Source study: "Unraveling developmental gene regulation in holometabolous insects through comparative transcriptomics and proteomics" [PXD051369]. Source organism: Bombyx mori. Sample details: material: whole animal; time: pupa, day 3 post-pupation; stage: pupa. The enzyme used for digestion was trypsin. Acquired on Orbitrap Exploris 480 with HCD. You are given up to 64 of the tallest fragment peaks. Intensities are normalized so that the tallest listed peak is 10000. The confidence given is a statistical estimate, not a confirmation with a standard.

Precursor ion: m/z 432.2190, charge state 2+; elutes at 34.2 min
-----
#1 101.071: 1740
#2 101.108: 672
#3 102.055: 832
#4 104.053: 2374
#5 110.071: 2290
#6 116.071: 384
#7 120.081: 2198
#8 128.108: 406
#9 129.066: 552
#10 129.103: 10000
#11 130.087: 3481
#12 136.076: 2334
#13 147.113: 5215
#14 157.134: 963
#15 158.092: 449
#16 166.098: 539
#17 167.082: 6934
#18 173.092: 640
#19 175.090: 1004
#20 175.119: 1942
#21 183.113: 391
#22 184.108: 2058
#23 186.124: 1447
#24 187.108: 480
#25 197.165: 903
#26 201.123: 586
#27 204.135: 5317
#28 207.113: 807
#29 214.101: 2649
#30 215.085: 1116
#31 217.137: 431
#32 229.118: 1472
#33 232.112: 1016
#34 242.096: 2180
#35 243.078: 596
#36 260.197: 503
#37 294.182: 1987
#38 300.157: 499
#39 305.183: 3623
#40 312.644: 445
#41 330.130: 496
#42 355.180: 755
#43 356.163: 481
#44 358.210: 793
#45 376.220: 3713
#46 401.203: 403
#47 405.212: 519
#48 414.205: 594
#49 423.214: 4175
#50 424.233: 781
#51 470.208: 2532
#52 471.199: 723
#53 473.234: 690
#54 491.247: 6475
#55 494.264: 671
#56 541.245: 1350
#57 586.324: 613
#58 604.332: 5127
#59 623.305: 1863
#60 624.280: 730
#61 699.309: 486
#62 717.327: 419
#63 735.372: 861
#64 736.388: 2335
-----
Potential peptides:
1) QMLDATGK, 99%
Formula: C35H62N10O13S | Calculated monoisotopic mass: 862.4219 Da | Explained intensity: 63% | Bonds covered: 7 of 7 | Protein: Malate dehydrogenase (692952, A0A8R2C7F7) | Protein positions: 332-339 | Taxon: Bombyx mori | Observed mass: 862.423 Da | Order taken from the database: none
Matched peaks:
-----
#1 101.071: 1740 = a1+
#2 101.108: 672 = imm(K)
#3 102.055: 832 = unassigned
#4 104.053: 2374 = imm(M)
#5 110.071: 2290 = unassigned
#6 116.071: 384 = unassigned
#7 120.081: 2198 = unassigned
#8 128.108: 406 = unassigned
#9 129.066: 552 = unassigned
#10 129.103: 10000 = y1-H2O+
#11 130.087: 3481 = y1-NH3+
#12 136.076: 2334 = unassigned
#13 147.113: 5215 = y1+
#14 157.134: 963 = unassigned
#15 158.092: 449 = unassigned
#16 166.098: 539 = unassigned
#17 167.082: 6934 = unassigned
#18 173.092: 640 = internal-AT
#19 175.090: 1004 = unassigned
#20 175.119: 1942 = unassigned
#21 183.113: 391 = unassigned
#22 184.108: 2058 = unassigned
#23 186.124: 1447 = y2-H2O+
#24 187.108: 480 = y2-NH3+
#25 197.165: 903 = unassigned
#26 201.123: 586 = internal-LD-CO
#27 204.135: 5317 = y2+
#28 207.113: 807 = unassigned
#29 214.101: 2649 = unassigned
#30 215.085: 1116 = unassigned
#31 217.137: 431 = unassigned
#32 229.118: 1472 = internal-LD
#33 232.112: 1016 = a2+
#34 242.096: 2180 = b2-H2O+
#35 243.078: 596 = b2-NH3+
#36 260.197: 503 = unassigned
#37 294.182: 1987 = unassigned
#38 300.157: 499 = internal-LDA
#39 305.183: 3623 = y3+
#40 312.644: 445 = unassigned
#41 330.130: 496 = unassigned
#42 355.180: 755 = b3-H2O+
#43 356.163: 481 = b3-NH3+
#44 358.210: 793 = y4-H2O+
#45 376.220: 3713 = y4+
#46 401.203: 403 = internal-LDAT
#47 405.212: 519 = unassigned
#48 414.205: 594 = unassigned
#49 423.214: 4175 = precursor-H2O++
#50 424.233: 781 = unassigned
#51 470.208: 2532 = b4-H2O+
#52 471.199: 723 = unassigned
#53 473.234: 690 = y5-H2O+
#54 491.247: 6475 = y5+
#55 494.264: 671 = unassigned
#56 541.245: 1350 = b5-H2O+
#57 586.324: 613 = y6-H2O+
#58 604.332: 5127 = y6+
#59 623.305: 1863 = unassigned
#60 624.280: 730 = unassigned
#61 699.309: 486 = b7-H2O+
#62 717.327: 419 = b7+
#63 735.372: 861 = y7+
#64 736.388: 2335 = unassigned
-----